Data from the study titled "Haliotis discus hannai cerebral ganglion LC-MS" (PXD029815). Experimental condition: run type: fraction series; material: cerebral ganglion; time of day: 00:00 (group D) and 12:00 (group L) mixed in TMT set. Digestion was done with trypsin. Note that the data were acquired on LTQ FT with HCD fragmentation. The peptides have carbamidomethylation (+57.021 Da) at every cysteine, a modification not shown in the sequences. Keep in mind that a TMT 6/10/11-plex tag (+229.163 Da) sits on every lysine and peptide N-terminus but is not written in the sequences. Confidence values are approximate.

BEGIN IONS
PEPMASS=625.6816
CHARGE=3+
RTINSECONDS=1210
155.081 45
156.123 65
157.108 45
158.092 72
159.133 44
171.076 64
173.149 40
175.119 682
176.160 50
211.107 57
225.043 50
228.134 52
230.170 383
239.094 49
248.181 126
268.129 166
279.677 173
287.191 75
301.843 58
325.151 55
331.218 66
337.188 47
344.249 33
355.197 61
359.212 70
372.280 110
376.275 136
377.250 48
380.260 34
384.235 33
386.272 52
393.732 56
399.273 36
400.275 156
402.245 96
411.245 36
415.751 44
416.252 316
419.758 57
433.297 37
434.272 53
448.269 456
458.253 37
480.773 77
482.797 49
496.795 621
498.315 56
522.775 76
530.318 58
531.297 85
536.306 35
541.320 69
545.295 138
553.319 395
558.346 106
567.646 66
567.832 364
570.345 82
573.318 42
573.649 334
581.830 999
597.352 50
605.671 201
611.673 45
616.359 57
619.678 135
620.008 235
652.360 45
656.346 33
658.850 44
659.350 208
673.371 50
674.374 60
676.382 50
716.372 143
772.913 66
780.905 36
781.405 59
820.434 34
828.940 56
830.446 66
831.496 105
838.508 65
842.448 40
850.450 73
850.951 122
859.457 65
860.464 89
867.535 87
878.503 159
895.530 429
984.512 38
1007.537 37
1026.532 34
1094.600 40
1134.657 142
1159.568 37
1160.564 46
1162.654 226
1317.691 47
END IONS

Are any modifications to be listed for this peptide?
Modifications to report: none.

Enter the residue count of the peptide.
The peptide has 11 residues.

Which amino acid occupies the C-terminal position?
R = arginine.

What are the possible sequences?
EKDEEIDNIRR (99%)

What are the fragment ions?
157.108  y1-H2O+
158.092  y1-NH3+
175.119  y1+
230.170  tag ion
279.677  y4++
331.218  y2+
337.188  y5++
359.212  b1+
384.235  internal-NIR
393.732  y6++
416.252  b3++
458.253  y7++
480.773  b4++
522.775  y8++
541.320  y4-NH3+
545.295  b5++
558.346  y4+
619.678  p-H2O+++
620.008  p-NH3+++
656.346  y5-NH3+
659.350  b7++
673.371  y5+
716.372  b8++
772.913  b9++
831.496  b3+
842.448  b10-NH3++
1026.532  y8-H2O+
1159.568  y9+
1160.564  y9+ 13C
1317.691  b7+

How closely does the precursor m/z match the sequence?
The error is -1.8 ppm relative to the theoretical m/z of 625.6827.

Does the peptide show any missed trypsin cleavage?
2 missed: after K2 and R10.